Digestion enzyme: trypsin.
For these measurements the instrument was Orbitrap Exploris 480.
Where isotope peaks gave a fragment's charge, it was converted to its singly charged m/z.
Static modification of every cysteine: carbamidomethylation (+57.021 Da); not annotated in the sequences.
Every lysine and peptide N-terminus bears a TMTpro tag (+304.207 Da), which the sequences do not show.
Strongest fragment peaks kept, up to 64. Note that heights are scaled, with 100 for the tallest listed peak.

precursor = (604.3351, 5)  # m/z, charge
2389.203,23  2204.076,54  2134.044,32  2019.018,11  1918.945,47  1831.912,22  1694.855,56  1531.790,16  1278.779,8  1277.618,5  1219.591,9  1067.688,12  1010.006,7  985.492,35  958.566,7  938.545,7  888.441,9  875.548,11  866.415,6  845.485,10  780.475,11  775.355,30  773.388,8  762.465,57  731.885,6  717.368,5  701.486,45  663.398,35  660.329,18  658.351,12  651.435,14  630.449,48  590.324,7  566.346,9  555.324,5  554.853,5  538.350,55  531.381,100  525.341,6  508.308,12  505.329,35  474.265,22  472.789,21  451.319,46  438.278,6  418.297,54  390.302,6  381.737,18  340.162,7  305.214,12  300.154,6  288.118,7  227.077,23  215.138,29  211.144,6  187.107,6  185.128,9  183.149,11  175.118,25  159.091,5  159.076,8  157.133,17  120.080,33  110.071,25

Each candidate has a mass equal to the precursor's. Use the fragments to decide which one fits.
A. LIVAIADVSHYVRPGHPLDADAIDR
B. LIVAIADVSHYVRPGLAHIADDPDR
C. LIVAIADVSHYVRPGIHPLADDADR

Best fit: A

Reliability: 99%
Labelled peaks: 531.38 is b2 | 1694.86 is y15 | 418.30 is b1 | 2204.08 is y20 | 630.45 is b3 | 1918.95 is y17 | 701.49 is b4 | 985.49 is y9 | 775.36 is y7 | 110.07 is immonium H | 175.12 is y1 | 474.27 is y4 | 1831.91 is y16 | 660.33 is y6 | 157.13 is int(AI-CO) | 1531.79 is y14 | 305.21 is cleaved tag | 183.15 is int(PL-CO) | 888.44 is y8 | 185.13 is int(AI) | 187.11 is int(VS) | 211.14 is int(PL) | 390.30 is a1 | 300.15 is int(IAD)